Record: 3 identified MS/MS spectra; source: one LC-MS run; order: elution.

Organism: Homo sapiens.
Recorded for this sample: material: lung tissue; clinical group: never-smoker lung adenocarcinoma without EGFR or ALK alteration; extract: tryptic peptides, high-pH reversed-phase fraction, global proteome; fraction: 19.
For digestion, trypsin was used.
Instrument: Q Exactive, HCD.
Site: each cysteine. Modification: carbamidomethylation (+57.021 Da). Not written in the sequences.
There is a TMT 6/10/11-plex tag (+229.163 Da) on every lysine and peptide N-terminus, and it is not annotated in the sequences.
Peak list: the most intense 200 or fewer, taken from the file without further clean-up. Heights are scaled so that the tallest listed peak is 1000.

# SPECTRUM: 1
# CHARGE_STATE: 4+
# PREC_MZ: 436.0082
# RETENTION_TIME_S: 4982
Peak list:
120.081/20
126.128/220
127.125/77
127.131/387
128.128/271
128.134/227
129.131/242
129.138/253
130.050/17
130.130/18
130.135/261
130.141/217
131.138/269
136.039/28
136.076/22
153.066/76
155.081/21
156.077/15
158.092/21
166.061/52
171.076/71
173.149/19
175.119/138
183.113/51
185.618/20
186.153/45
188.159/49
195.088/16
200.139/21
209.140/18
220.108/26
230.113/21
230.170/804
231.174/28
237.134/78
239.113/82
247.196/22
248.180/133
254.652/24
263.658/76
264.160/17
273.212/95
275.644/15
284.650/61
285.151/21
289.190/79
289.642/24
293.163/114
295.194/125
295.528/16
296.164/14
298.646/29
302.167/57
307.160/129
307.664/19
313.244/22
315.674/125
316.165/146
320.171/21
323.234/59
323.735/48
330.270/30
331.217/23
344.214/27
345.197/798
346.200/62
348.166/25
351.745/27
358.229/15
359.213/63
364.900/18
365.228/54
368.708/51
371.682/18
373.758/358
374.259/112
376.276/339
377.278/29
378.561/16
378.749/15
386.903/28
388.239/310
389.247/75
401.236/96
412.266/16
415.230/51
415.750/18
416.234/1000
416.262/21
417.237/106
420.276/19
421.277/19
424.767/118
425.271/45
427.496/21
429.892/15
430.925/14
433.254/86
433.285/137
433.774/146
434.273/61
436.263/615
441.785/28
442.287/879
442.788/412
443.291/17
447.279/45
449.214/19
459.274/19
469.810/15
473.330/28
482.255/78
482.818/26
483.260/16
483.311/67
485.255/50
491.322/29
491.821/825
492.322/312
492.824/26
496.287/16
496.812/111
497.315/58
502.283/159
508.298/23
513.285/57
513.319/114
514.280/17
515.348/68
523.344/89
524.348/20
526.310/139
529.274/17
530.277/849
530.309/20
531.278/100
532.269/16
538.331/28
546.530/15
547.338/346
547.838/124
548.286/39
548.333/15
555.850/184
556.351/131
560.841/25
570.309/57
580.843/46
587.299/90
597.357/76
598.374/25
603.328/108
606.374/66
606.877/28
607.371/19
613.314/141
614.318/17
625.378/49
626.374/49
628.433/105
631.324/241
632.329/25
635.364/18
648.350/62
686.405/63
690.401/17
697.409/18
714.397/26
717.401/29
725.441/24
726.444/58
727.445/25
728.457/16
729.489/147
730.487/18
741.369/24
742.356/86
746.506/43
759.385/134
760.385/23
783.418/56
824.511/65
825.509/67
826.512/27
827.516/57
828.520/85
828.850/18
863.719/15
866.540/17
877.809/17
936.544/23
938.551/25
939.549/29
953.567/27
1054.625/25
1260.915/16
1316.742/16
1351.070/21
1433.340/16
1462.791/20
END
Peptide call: DANTQVHTLRK - confident
Precursor error: -0.6 ppm
Protein match: Formin-like protein 2 (FMNL2, Q96PY5)
Location: 443-453
Observed mass: 1740.004 Da
Assigned peaks: 416.23 = b2 | 442.29 = y5^2+ | 530.28 = b3 | 491.82 = y6^2+ | 230.17 = whole tag | 345.20 = b1 | 442.79 = y5^2+ isotope | 127.13 = reporter | 373.76 = y4^2+ | 547.34 = y7-NH3^2+ | 376.28 = y1 | 492.32 = y6^2+ isotope | 388.24 = a2 | 128.13 = reporter | 131.14 = reporter | 130.14 = reporter | 129.14 = reporter | 129.13 = reporter | 631.32 = b4 | 128.13 = reporter | 126.13 = reporter | 130.14 = reporter | 555.85 = y7^2+ | 502.28 = a3 | 433.77 = y5-NH3^2+ | 613.31 = b4-H2O | 433.29 = y5-H2O^2+ | 759.39 = b5 | 556.35 = y7^2+ isotope | 295.19 = y5^3+ | 547.84 = y7-NH3^2+ isotope | 374.26 = y4^2+ isotope | 603.33 = a4 | 417.24 = b2 isotope | 628.43 = y3-NH3 | 531.28 = b3 isotope | 742.36 = b5-NH3 | 239.11 = internal HT | 237.13 = internal VH | 127.13 = reporter | 515.35 = y2-NH3 | 483.31 = y6-NH3^2+ | 606.37 = y8^2+ | 346.20 = b1 isotope | 434.27 = y5-NH3^2+ isotope | 323.23 = y3^2+ | 323.74 = y3^2+ isotope | 746.51 = y4 | 377.28 = y1 isotope | 606.88 = y8^2+ isotope | 231.17 = whole tag isotope | 482.82 = y6-H2O^2+ | 492.82 = y6^2+ 2nd isotope | 632.33 = b4 isotope | 741.37 = b5-H2O | 508.30 = internal HTLR | 760.39 = b5 isotope | 230.11 = internal TQ | 209.14 = internal VH-CO | 130.13 = reporter | 443.29 = y5^2+ 2nd isotope | 866.54 = y5-NH3 | 690.40 = y10-NH3^2+ | 614.32 = b4-H2O isotope | 295.53 = y5^3+ isotope

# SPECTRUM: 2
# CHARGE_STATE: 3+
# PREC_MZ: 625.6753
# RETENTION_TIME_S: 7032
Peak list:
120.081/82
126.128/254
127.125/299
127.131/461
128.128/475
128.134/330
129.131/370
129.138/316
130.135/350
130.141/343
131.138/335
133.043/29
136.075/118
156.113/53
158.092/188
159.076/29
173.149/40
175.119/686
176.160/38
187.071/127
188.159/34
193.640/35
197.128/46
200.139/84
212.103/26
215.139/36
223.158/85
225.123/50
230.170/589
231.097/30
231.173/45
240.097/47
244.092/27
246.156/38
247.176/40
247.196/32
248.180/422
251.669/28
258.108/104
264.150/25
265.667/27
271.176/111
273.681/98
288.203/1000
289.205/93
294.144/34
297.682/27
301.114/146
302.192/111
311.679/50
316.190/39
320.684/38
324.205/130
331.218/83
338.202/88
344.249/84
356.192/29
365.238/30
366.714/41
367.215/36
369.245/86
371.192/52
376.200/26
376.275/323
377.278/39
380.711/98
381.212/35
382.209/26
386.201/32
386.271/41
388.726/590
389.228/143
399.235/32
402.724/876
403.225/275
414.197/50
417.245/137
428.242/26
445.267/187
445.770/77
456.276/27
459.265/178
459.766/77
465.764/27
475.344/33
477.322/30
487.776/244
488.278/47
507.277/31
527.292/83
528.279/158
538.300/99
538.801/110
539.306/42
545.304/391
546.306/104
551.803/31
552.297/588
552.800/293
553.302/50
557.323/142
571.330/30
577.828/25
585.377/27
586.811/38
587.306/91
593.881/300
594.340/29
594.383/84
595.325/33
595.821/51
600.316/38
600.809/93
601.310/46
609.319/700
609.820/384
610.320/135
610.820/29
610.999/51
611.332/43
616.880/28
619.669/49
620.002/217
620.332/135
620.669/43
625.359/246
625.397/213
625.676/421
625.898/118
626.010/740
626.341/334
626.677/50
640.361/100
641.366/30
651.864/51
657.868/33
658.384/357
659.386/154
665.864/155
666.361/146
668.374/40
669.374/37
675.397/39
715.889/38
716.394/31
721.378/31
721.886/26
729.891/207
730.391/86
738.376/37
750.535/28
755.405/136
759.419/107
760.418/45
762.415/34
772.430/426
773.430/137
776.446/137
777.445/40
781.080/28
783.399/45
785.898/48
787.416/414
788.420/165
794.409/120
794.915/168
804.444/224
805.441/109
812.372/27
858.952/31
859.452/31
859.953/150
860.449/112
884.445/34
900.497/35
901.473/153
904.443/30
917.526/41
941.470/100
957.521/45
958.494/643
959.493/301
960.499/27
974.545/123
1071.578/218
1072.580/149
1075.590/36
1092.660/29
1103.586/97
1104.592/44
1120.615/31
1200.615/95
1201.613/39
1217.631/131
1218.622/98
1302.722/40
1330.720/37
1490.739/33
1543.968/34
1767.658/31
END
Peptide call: RSTTELGENLQELR - confident
Precursor error: -1.1 ppm
Protein match: Utrophin (UTRN, P46939)
Location: 2110-2123
Observed mass: 1874.004 Da
Assigned peaks: 288.20 = y2 | 402.72 = b5^2+ | 626.01 = precursor^3+ isotope | 609.32 = b9^2+ | 175.12 = y1 | 958.49 = y8 | 230.17 = whole tag | 552.30 = b8^2+ | 128.13 = reporter | 127.13 = reporter | 772.43 = y6 | 625.68 = precursor^3+ | 787.42 = b5-NH3 | 545.30 = y4 | 609.82 = b9^2+ isotope | 129.13 = reporter | 658.38 = y5 | 130.14 = reporter | 130.14 = reporter | 131.14 = reporter | 626.34 = precursor^3+ 2nd isotope | 128.13 = reporter | 129.14 = reporter | 959.49 = y8 isotope | 127.13 = reporter | 552.80 = b8^2+ isotope | 403.23 = b5^2+ isotope | 126.13 = reporter | 487.78 = b7^2+ | 804.44 = b5 | 1071.58 = y9 | 620.00 = precursor-NH3^3+ | 729.89 = b11^2+ | 158.09 = y1-NH3 | 459.27 = b6^2+ | 794.92 = b12^2+ isotope | 788.42 = b5-NH3 isotope | 528.28 = y4-NH3 | 665.86 = b10^2+ | 659.39 = y5 isotope | 901.47 = y7 | 1072.58 = y9 isotope | 301.11 = internal GEN | 666.36 = b10^2+ isotope | 557.32 = b3-NH3 | 776.45 = a5 | 773.43 = y6 isotope | 417.25 = y3 | 755.41 = y6-NH3 | 620.33 = precursor-NH3^3+ isotope | 610.32 = b9^2+ 2nd isotope | 1217.63 = b9 | 187.07 = internal GE | 974.55 = b7 | 794.41 = b12^2+ | 271.18 = y2-NH3 | 805.44 = b5 isotope | 258.11 = internal QE | 546.31 = y4 isotope | 941.47 = y8-NH3 | 1103.59 = b8 | 1200.62 = y10 | 600.81 = y10^2+ | 289.21 = y2 isotope | 338.20 = b4^2+ | 730.39 = b11^2+ isotope | 527.29 = y4-H2O | 459.77 = b6^2+ isotope | 371.19 = internal LQE | 414.20 = internal LGEN | 626.68 = precursor^3+ 3rd isotope | 553.30 = b8^2+ 2nd isotope | 619.67 = precursor-H2O^3+ | 785.90 = b12-NH3^2+ | 488.28 = b7^2+ isotope | 240.10 = internal QE-H2O | 601.31 = y10^2+ isotope | 231.17 = whole tag isotope | 957.52 = b7-NH3 | 1104.59 = b8 isotope | 620.67 = precursor-NH3^3+ 2nd isotope | 917.53 = b6 | 386.27 = b1 | 777.45 = a5 isotope | 1302.72 = a10 | 1201.61 = y10 isotope | 675.40 = b4 | 600.32 = b9-H2O^2+ | 1330.72 = b10 | 1075.59 = a8 | 900.50 = b6-NH3 | 193.64 = b1^2+ | 884.45 = y7-NH3 | 399.24 = y3-H2O | 721.38 = b11-NH3^2+ | 231.10 = internal TE | 356.19 = internal NLQ | 610.82 = b9^2+ 3rd isotope | 159.08 = internal GE-CO | 244.09 = internal EN | 960.50 = y8 2nd isotope | 456.28 = b2-NH3 | 721.89 = b11-NH3^2+ isotope | 264.15 = y4-H2O^2+

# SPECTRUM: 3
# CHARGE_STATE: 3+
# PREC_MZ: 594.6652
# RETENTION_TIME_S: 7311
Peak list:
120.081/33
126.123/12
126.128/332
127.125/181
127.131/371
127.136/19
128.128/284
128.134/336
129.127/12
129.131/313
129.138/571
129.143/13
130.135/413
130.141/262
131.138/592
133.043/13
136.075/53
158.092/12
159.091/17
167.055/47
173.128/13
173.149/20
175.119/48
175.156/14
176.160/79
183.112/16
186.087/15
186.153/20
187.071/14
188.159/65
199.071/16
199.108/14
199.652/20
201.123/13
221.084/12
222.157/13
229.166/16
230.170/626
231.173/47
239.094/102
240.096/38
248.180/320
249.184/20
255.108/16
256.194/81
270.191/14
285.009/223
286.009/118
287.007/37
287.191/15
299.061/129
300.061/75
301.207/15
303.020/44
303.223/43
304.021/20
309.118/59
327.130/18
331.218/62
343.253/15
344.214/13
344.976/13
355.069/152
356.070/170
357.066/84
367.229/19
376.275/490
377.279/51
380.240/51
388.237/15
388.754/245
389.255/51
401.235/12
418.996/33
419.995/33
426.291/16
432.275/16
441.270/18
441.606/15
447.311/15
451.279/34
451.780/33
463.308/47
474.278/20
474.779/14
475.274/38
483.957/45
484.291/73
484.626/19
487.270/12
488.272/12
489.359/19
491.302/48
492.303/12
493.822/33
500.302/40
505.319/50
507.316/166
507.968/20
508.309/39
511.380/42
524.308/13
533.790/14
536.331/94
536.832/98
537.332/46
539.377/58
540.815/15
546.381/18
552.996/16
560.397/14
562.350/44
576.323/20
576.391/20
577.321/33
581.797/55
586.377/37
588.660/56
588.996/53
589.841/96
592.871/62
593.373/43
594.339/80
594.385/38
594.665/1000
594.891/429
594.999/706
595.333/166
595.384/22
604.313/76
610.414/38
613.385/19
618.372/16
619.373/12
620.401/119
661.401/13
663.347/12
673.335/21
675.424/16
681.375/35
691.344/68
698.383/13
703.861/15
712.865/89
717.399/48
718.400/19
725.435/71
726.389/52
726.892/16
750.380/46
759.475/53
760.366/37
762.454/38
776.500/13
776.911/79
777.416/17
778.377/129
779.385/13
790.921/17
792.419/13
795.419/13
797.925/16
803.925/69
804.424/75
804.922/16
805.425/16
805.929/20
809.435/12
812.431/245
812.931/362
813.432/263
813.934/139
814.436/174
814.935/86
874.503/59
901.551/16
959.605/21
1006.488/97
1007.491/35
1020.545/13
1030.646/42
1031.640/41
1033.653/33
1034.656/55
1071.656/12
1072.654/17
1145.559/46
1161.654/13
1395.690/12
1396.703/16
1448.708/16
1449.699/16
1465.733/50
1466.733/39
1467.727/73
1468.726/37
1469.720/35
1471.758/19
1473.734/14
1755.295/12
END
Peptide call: TGSESSIDRLMK - confident
Precursor error: -1.2 ppm
Protein match: Coatomer subunit gamma-1 (COPG1, Q9Y678)
Location: 351-362
Observed mass: 1780.974 Da
Assigned peaks: 594.67 = precursor^3+ | 595.00 = precursor^3+ isotope | 230.17 = whole tag | 131.14 = reporter | 129.14 = reporter | 376.28 = y1 | 130.14 = reporter | 127.13 = reporter | 128.13 = reporter | 126.13 = reporter | 129.13 = reporter | 128.13 = reporter | 130.14 = reporter | 388.75 = y4^2+ | 127.13 = reporter | 595.33 = precursor^3+ 2nd isotope | 507.32 = y2 | 778.38 = b6 | 620.40 = y3 | 1006.49 = b8 | 589.84 = y8^2+ | 604.31 = b4 | 691.34 = b5 | 331.22 = b1 | 874.50 = y5-NH3 | 588.66 = precursor-H2O^3+ | 581.80 = b9^2+ | 589.00 = precursor-H2O^3+ isotope | 759.48 = y4-NH3 | 726.39 = y11^2+ | 377.28 = y1 isotope | 389.26 = y4^2+ isotope | 380.24 = y4-NH3^2+ | 231.17 = whole tag isotope | 1145.56 = b9-NH3 | 750.38 = a6 | 303.22 = a1 | 475.27 = b3 | 760.37 = b6-H2O | 1007.49 = b8 isotope | 673.34 = b5-H2O | 576.32 = a4 | 127.14 = reporter | 726.89 = y11^2+ isotope | 388.24 = b2 | 703.86 = b11^2+ | 1161.65 = y8-NH3 | 776.50 = y4 | 779.39 = b6 isotope | 129.14 = reporter | 126.12 = reporter | 129.13 = reporter | 401.24 = internal RLM | 663.35 = a5